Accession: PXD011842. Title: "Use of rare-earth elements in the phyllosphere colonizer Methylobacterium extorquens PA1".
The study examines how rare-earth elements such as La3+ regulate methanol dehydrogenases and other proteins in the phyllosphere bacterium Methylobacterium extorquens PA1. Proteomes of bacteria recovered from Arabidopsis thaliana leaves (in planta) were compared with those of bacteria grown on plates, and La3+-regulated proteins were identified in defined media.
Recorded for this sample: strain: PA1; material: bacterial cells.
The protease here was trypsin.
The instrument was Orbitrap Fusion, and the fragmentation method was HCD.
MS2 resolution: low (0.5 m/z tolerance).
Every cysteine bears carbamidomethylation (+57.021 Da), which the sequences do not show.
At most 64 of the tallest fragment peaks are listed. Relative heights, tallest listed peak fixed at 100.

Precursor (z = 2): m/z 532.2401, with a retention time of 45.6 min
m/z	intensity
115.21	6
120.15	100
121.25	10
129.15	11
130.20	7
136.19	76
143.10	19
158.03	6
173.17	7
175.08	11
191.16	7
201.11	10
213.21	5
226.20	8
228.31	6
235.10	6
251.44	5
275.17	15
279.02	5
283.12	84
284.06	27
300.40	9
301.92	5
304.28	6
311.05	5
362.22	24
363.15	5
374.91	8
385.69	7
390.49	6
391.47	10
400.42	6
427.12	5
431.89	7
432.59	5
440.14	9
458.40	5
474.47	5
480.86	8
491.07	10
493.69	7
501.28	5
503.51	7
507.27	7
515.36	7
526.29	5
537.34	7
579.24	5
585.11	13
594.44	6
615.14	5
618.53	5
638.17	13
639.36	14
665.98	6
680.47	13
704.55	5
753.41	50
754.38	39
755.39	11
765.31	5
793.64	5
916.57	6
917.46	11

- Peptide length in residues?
  9 residues long.

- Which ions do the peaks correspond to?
  y1-H2O = 129.15; Y immonium = 136.19; y2-NH3 = 201.11; y3 = 275.17; a2 = 283.12; b2 = 311.05; y4 = 362.22; y4 iso1 = 363.15; y5 = 491.07; y6 = 638.17; y7 = 753.41; b8 = 917.46

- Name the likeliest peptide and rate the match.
  FYDFESGAK
Confidence: 99%

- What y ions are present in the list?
  y3, y4, y5, y6 and y7.

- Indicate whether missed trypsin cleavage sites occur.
  No missed cleavages.

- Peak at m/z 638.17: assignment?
  Identity of m/z 638.17: y6 - the last 6 residues (FESGAK), charge 1+.